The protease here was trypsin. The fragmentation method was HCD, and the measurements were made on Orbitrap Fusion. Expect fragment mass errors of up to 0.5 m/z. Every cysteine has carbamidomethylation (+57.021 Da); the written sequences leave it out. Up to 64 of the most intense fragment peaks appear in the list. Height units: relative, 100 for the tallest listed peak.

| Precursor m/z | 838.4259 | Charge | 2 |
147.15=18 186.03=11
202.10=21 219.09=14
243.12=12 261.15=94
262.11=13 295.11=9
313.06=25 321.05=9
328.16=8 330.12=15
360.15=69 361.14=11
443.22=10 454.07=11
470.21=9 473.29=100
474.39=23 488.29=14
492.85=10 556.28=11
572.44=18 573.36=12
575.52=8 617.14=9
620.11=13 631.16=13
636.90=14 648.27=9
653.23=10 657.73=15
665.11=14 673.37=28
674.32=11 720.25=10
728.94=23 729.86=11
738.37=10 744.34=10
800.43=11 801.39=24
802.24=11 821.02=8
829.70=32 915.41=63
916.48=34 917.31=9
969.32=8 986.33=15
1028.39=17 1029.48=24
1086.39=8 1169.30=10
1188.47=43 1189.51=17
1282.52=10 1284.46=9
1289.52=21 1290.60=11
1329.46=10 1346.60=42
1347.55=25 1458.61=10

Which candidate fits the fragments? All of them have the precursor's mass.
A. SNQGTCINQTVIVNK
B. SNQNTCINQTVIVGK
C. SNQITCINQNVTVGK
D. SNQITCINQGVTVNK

A fits best. b and y ions with a match: 17 for A, 8 for B, 8 for C and 10 for D.

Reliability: 0.99
Peak identities:
y1 147.15
b2 202.10
y2-H2O 243.12
y2 261.15
b3-NH3 313.06
b3 330.12
y3 360.15
y3 isotope 361.14
b5-H2O 470.21
y4 473.29
y4 isotope 474.39
b5 488.29
y5 572.44
a6 620.11
b6-NH3 631.16
b6 648.27
y6 673.37
y6 isotope 674.32
b7-NH3 744.34
y7 801.39
y7 isotope 802.24
prec-H2O++ 829.70
y8 915.41
y8 isotope 916.48
b9-NH3 986.33
y9 1028.39
b10-H2O 1086.39
y10 1188.47
y10 isotope 1189.51
y11 1289.52
y11 isotope 1290.60
y12 1346.60
y12 isotope 1347.55